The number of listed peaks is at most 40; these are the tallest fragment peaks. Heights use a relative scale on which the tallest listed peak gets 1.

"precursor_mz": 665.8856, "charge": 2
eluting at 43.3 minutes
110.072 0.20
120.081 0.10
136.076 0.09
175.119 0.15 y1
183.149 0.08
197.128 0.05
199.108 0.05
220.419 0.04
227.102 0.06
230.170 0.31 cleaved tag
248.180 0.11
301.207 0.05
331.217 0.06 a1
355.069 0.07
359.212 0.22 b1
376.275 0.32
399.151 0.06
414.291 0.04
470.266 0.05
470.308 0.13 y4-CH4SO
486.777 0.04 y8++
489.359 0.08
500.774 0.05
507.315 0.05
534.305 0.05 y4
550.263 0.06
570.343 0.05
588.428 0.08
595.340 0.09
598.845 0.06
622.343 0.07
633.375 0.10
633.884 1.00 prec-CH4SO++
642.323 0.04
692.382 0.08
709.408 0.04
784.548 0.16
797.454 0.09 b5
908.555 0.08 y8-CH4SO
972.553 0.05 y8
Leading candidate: [TMT6plex]-EPIIDM[Oxidation]LVR, 90%
Formula: C56[13C]4H104N13[15N]O17S
Error: +2.8 ppm
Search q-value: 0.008
Source protein: U32 family peptidase (E8L03_19440, A0ABX6NJX4)
Position in protein: 488-496
Order not fixed by the main ion series: P2-D5, M6-V8

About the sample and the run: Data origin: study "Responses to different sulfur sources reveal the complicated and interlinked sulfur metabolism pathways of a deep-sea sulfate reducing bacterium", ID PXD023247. Sample: Oceanidesulfovibrio marinus. Sample conditions: run type: fraction series; strain: CS1; material: cells. Proteins were subjected to digestion with trypsin. The measurements used Q Exactive Plus as the mass spectrometer and HCD for fragmentation.